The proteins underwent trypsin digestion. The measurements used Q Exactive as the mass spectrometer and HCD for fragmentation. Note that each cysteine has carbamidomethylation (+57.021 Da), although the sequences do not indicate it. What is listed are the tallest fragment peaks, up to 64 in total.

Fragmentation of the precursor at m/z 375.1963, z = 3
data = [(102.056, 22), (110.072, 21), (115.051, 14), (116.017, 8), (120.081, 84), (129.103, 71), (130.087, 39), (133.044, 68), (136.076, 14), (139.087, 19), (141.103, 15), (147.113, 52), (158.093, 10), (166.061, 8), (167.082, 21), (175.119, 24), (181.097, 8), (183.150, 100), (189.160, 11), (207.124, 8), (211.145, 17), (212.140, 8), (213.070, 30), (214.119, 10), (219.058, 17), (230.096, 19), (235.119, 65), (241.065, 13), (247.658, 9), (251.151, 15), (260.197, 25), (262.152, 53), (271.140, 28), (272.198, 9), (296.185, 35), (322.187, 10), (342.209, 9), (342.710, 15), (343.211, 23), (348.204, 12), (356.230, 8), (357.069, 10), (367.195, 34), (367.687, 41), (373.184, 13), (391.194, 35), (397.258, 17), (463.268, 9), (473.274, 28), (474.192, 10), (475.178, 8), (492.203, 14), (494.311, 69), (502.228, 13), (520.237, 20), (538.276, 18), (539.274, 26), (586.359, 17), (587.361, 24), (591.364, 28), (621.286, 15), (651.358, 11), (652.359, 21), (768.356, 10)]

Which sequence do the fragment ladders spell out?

At charge 3+, a precursor m/z of 375.1963 gives a neutral mass of 1122.567 Da.

y-ion series, C-terminus onward, starting at 19.018 (water plus a proton):
y1 175.119: +156.101 = R
y2 262.152: +87.033 = S
y3 391.194: +129.042 = E
y4 520.237: +129.043 = E
y5 621.286: +101.049 = T
y6 768.356: +147.070 = F
Intact peptide (MH+) less the final y ion: 355.22 = an unresolved gap

Putting the steps together: [355.22]FTEESR. This is not a full sequence.

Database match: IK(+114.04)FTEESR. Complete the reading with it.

IK(+114.04) weighs 355.222, for the gap of 355.22.
Its calculated mass is 1122.567 Da, and the precursor gives 1122.567.

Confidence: 0.99
Assigned peaks: 102.06 (E immonium), 120.08 (F immonium), 158.09 (y(1)-NH3), 175.12 (y(1)), 262.15 (y(2)), 356.23 (b(2)), 367.20 (b(5) 2+), 373.18 (y(3)-H2O), 391.19 (y(3)), 502.23 (y(4)-H2O), 520.24 (y(4)), 621.29 (y(5)), 768.36 (y(6))